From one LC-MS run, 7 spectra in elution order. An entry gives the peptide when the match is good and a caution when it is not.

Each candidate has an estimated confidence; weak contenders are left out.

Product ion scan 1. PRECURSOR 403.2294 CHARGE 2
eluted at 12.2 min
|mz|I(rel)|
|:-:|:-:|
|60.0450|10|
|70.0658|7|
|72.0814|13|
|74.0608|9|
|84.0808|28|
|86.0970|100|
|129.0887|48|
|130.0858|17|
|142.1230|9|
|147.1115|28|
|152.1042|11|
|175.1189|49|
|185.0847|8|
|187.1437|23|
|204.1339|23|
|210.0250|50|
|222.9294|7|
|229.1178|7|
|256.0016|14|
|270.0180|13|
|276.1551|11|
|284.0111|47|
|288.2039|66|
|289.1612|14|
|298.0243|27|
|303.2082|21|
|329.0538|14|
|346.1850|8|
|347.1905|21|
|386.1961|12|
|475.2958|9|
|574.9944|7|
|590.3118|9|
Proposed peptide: unknown

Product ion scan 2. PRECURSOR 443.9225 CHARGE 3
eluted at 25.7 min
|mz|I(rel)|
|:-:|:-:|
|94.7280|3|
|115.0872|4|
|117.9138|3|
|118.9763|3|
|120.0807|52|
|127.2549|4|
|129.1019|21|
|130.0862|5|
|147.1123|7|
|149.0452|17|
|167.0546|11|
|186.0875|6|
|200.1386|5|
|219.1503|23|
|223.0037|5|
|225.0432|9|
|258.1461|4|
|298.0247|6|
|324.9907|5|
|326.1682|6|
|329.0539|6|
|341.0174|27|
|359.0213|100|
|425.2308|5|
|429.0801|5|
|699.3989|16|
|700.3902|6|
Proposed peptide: no reliable match

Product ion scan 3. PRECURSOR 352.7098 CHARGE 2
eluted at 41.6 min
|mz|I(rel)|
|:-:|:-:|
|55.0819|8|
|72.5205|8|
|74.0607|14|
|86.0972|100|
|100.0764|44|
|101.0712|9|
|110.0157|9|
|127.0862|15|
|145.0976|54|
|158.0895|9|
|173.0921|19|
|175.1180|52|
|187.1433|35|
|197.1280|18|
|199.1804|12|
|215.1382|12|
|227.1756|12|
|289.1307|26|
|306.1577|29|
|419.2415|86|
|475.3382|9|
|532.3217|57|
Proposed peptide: no peptide assigned

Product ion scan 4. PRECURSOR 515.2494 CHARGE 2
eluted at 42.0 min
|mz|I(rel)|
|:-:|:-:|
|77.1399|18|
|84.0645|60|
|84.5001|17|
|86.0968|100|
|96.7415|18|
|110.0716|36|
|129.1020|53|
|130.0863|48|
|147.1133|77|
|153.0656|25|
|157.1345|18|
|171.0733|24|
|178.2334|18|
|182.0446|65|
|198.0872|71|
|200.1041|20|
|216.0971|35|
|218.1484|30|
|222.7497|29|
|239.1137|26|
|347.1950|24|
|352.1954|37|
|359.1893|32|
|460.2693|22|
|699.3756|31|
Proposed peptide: unassigned

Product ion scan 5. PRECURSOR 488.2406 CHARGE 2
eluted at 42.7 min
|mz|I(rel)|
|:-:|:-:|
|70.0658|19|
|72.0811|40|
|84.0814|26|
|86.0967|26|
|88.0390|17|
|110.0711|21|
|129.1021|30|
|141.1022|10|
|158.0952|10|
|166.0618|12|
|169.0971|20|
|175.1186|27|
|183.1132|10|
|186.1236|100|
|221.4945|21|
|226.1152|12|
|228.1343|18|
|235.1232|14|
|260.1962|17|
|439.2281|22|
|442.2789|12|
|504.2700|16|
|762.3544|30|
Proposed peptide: no confident match

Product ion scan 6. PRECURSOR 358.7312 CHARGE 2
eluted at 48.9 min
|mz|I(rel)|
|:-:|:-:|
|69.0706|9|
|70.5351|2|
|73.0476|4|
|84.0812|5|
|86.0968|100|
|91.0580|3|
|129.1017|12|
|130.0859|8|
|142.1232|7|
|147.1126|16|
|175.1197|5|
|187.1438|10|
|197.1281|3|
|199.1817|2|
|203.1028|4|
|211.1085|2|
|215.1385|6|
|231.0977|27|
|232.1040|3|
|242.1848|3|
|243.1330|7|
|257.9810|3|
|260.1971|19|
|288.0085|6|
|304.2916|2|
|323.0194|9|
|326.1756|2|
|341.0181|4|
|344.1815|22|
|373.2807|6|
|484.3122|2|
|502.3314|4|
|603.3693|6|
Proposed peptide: unidentified

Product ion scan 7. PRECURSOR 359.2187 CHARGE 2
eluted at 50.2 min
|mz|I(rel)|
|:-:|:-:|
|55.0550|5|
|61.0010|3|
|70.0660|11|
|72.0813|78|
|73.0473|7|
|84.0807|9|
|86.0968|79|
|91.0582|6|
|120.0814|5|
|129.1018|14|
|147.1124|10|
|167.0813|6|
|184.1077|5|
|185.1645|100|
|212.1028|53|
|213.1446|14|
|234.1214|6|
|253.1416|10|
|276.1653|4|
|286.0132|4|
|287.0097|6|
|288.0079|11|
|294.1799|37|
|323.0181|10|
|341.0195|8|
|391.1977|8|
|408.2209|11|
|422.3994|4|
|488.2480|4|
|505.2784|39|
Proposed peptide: no confident match

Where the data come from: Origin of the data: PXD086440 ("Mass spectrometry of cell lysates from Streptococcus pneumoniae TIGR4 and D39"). The study covers Streptococcus pneumoniae TIGR4 and Streptococcus pneumoniae D39. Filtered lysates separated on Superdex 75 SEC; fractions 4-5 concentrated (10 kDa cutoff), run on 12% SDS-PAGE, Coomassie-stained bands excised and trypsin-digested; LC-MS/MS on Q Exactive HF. Sample details: strain: D39; genotype: wild type; material: cell lysate; extract: size-exclusion fractions 4-5, >10 kDa, SDS-PAGE band. The proteins underwent trypsin digestion. Note that the instrument was Q Exactive HF.